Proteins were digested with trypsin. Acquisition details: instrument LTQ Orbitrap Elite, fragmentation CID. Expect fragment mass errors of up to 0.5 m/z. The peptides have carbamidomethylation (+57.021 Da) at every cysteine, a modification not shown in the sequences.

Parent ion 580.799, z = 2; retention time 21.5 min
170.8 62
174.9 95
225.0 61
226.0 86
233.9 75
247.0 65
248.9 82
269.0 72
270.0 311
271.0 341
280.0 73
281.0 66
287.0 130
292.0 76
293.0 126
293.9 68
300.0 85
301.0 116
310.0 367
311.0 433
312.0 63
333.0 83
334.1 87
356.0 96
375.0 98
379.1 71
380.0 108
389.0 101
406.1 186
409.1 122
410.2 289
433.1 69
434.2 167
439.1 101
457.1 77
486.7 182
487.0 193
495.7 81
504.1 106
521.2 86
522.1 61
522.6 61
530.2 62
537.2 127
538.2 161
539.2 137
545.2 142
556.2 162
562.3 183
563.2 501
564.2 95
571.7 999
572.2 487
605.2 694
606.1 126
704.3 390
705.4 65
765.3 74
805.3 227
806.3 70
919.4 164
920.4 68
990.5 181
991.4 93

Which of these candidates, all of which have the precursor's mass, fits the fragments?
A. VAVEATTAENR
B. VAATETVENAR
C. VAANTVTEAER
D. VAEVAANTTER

The answer is C.

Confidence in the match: secure
Assignments:
174.9 y1+
356.0 b4+
375.0 y3+
439.1 b5-H2O+
457.1 b5+
495.7 y9++
504.1 y4+
538.2 b6-H2O+
556.2 b6+
571.7 prec-H2O++
605.2 y5+
606.1 y5+ isotope
704.3 y6+
705.4 y6+ isotope
805.3 y7+
806.3 y7+ isotope
919.4 y8+
920.4 y8+ isotope
990.5 y9+
991.4 y9+ isotope